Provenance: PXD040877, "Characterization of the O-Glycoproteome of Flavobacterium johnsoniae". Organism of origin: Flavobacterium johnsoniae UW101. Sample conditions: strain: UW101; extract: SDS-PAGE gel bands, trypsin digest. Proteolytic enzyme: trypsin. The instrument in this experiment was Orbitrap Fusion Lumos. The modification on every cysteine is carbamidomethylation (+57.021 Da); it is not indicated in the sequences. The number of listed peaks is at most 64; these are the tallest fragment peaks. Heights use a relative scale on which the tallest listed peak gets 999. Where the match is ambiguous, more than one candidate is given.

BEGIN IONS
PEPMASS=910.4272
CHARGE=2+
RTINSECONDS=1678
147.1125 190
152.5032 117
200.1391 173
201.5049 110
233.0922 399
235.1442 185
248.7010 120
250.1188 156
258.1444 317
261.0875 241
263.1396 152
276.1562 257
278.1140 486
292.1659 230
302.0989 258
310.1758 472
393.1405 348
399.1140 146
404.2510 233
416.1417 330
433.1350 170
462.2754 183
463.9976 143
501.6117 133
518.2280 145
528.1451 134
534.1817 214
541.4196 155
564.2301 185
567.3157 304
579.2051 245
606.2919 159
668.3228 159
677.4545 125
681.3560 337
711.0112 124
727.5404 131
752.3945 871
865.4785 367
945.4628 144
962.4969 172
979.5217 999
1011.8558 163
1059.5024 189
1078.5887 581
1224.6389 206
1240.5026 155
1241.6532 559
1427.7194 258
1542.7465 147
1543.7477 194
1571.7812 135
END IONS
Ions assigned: 147.11 y1+, 235.14 int YV-CO, 250.12 a2+, 258.14 y2-H2O+, 261.09 b2-NH3+, 263.14 int YV, 276.16 y2+, 278.11 b2+, 292.17 int YK, 302.10 int DGE, 393.14 b3+, 404.25 y3+, 416.14 int NDGE, 433.14 b4-NH3+, 567.32 y4+, 579.21 b5+, 681.36 y5+, 752.39 y6+, 865.48 y7+, 962.50 y8-NH3+, 979.52 y8+, 1078.59 y9+, 1241.65 y10+, 1427.72 y12+, 1542.75 y13+, 1543.75 y13+ M+1
What it could be:
  YNDGEYVNIANYKEK 0.99
Mods: none
Formula: C81H118N20O28
Monoisotopic mass: 1818.8424 Da
Precursor error: -1.4 ppm
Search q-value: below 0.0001
Protein match: VWFA domain-containing protein (Fjoh_2058, A5FI82)
Protein positions: 602-616
Protein's organism: Flavobacterium johnsoniae
Neutral mass: 1818.840 Da
Order not shown by the fragments: Y1-N2, G4-E5